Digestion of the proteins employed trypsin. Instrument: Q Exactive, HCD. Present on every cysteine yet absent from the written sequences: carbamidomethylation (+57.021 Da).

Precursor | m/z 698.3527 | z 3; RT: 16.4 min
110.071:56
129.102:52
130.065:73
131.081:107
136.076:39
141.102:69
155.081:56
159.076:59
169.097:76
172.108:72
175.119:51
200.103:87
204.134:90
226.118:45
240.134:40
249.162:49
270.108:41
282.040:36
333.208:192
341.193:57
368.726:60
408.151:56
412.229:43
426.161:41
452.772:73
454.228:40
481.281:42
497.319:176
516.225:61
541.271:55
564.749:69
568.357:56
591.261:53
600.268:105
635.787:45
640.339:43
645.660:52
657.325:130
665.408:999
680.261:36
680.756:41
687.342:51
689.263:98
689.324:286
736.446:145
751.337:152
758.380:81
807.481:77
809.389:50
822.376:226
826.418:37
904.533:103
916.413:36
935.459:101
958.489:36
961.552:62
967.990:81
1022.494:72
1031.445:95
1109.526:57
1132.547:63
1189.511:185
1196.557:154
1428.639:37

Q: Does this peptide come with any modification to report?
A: Negative.

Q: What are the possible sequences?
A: SAPATHTSYSEGPAAPAPKPR (0.99)

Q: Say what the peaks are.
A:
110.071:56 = Imm-H
129.102:52 = unknown
130.065:73 = unknown
131.081:107 = a2
136.076:39 = Imm-Y
141.102:69 = internal AP-CO
155.081:56 = internal GP
159.076:59 = b2
169.097:76 = internal AP
172.108:72 = unknown
175.119:51 = y1
200.103:87 = unknown
204.134:90 = unknown
226.118:45 = internal GPA
240.134:40 = internal APA
249.162:49 = y4^2
270.108:41 = unknown
282.040:36 = unknown
333.208:192 = y6^2
341.193:57 = unknown
368.726:60 = y7^2
408.151:56 = unknown
412.229:43 = unknown
426.161:41 = unknown
452.772:73 = y9^2
454.228:40 = unknown
481.281:42 = y10^2
497.319:176 = y4
516.225:61 = unknown
541.271:55 = unknown
564.749:69 = unknown
568.357:56 = y5
591.261:53 = unknown
600.268:105 = unknown
635.787:45 = unknown
640.339:43 = unknown
645.660:52 = y19^3
657.325:130 = unknown
665.408:999 = y6
680.261:36 = unknown
680.756:41 = unknown
687.342:51 = unknown
689.263:98 = unknown
689.324:286 = unknown
736.446:145 = y7
751.337:152 = unknown
758.380:81 = unknown
807.481:77 = y8
809.389:50 = unknown
822.376:226 = unknown
826.418:37 = unknown
904.533:103 = y9
916.413:36 = b9
935.459:101 = unknown
958.489:36 = unknown
961.552:62 = y10
967.990:81 = y19^2
1022.494:72 = unknown
1031.445:95 = unknown
1109.526:57 = unknown
1132.547:63 = unknown
1189.511:185 = b12
1196.557:154 = unknown
1428.639:37 = b15